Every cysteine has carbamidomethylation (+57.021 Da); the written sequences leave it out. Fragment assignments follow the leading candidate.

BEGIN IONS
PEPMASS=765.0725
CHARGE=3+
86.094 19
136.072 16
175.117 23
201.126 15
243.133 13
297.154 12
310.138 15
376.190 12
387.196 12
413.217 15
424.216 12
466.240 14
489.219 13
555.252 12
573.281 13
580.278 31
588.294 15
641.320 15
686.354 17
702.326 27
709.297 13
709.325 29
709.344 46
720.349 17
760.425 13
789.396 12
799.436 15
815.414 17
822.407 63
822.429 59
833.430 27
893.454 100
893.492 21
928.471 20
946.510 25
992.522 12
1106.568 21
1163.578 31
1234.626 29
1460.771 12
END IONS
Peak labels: 893.454 -> y8; 822.407 -> y7; 1163.578 -> y11; 580.278 -> y5; 709.325 -> y6; 1234.626 -> y12; 833.430 -> b7; 946.510 -> b8; 175.117 -> y1; 1106.568 -> y10; 86.094 -> L/I immonium; 686.354 -> b6; 815.414 -> b7-H2O; 201.126 -> b2; 466.240 -> y4; 573.281 -> y11-H2O^2; 243.133 -> internal LE; 1460.771 -> y14; 387.196 -> b3; 555.252 -> b5-H2O; 992.522 -> y9
First choice: ISWADLFILAGNVALENSGFR
Est. probability: 99%
Other candidates: none in contention
Modified residues: none | Chemical formula: C106H161N27O30 | Precursor mass error: +2.4 ppm | Backbone bonds with an ion: 15 of 20 | Organism: Escherichia coli | Neutral mass: 2292.196 Da

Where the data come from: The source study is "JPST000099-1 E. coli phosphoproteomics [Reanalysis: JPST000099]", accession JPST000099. Source species: Escherichia coli. Conditions of this sample: extract: phosphopeptide enrichment. Protease: trypsin. Instrument | TripleTOF 5600.